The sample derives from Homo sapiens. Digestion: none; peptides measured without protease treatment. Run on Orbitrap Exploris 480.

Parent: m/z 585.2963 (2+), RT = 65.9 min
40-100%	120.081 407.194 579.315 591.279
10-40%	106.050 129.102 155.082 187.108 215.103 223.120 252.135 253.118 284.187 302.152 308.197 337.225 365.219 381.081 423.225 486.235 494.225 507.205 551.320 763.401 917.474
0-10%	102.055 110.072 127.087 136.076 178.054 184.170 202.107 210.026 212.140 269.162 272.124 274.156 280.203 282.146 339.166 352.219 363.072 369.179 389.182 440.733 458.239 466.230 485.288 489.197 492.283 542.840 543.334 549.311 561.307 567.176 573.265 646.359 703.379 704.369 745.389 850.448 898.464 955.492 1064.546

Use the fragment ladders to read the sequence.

Taking the precursor at m/z 585.2963 with its charge of 2+, we get a neutral mass of 1168.578 Da.

Starting from water plus a proton (19.018), the y series reads from the C-terminus:
y1 106.050: +87.032 = S
y2 253.118: +147.068 = F
y4 407.194: +154.076 = possibly G + P (order not shown)
y5 494.225: +87.031 = S
y6 591.279: +97.054 = P
y7 704.369: +113.090 = L/I
y9 898.464: +194.095 = possibly G + H, or P + P (order not shown)
y10 955.492: +57.028 = G
What remains between the final y ion and the whole peptide (MH+)? 214.09 = possibly D + V (order not shown)

Beginning at a proton (1.007), read the b ions from the N-terminus:
b2 215.103: +214.096 = possibly D + V (order not shown)
b3 272.124: +57.021 = G
b4 369.179: +97.055 = P
b5 466.230: +97.051 = P
b6 579.315: +113.085 = L/I
b8 763.401: +184.086 = possibly P + S (order not shown)
b10 917.474: +154.073 = possibly G + P (order not shown)
b11 1064.546: +147.072 = F
What remains between the final b ion and the whole peptide (MH+, less water)? 87.03 = S

That gives <gap 214.096>GPPLPS<gap 154.073>FS; these steps do not settle the rest. Any L could be I.

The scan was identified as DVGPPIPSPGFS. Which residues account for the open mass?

Gap 214.096 -> DV (214.095)
Gap 154.073 -> PG (154.074)
Whole peptide: calculated 1168.576 Da, measured 1168.578.

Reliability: 99%
Matched peaks: y1 at 106.050, immonium F at 120.081, int. GP-CO at 127.087, int. GP at 155.082, a2 at 187.108, b2 at 215.103, int. GPP at 252.135, y2 at 253.118, b3 at 272.124, int. PSP at 282.146, int. PGF at 302.152, int. PPI at 308.197, int. PSPG at 339.166, int. GPPI at 365.219, b4 at 369.179, y4-H2O at 389.182, y4 at 407.194, b5 at 466.230, int. PSPGF at 486.235, int. PPIPS at 492.283, y5 at 494.225, a6 at 551.320, b6-H2O at 561.307, y6-H2O at 573.265, b6 at 579.315, y6 at 591.279, y7 at 704.369, b8-H2O at 745.389, b8 at 763.401, y9 at 898.464, b10 at 917.474, y10 at 955.492, b11 at 1064.546